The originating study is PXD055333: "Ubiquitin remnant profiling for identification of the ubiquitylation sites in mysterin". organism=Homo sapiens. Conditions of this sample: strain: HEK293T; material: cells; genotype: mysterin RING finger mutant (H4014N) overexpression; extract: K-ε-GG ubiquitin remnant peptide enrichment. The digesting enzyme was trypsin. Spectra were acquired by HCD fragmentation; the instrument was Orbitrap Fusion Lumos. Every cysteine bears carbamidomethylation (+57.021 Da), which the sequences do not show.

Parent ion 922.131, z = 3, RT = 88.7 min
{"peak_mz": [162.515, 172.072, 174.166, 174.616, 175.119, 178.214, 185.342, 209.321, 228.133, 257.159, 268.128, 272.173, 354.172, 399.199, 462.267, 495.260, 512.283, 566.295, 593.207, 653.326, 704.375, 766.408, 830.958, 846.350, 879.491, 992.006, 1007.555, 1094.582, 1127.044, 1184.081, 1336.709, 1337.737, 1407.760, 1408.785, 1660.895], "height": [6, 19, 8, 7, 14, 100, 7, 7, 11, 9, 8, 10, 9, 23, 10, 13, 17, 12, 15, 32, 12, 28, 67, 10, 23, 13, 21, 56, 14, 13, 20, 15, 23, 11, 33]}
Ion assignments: {"y1 +R": 175.119, "y4 +YID": 566.295, "y5 +S": 653.326, "y6 +L": 766.408, "y7 +L": 879.491, "y8 +Q": 1007.555, "y9 +S": 1094.582, "y10 +K(+114.04)": 1336.709, "y11 +A": 1407.760, "y11^2": 704.375, "y14 +PGV": 1660.895, "y14^2": 830.958, "y19^2": 1127.044, "b2 +GN": 172.072, "b4 +IN": 399.199, "b5 +I": 512.283, "b3-17": 268.128, "b5-17": 495.260, "a3": 257.159, "internal-NI": 228.133}
Rank 1: GNINICLM(+15.99)GDPGVAK(+114.04)SQLLSYIDR
How sure: 99%
Alternatives: n/a
PTMs: oxidation on M8 and a diglycine remnant of ubiquitin on K15 | Elemental formula: C117H194N34O39S2 | Calculated mass: 2763.3684 Da | Intensity explained: 65% | Taxon: Homo sapiens | Neutral mass: 2763.371 Da | Residues whose order the peaks leave open: G1-N2, I3-N4, C6-D10, P11-V13, Y21-D23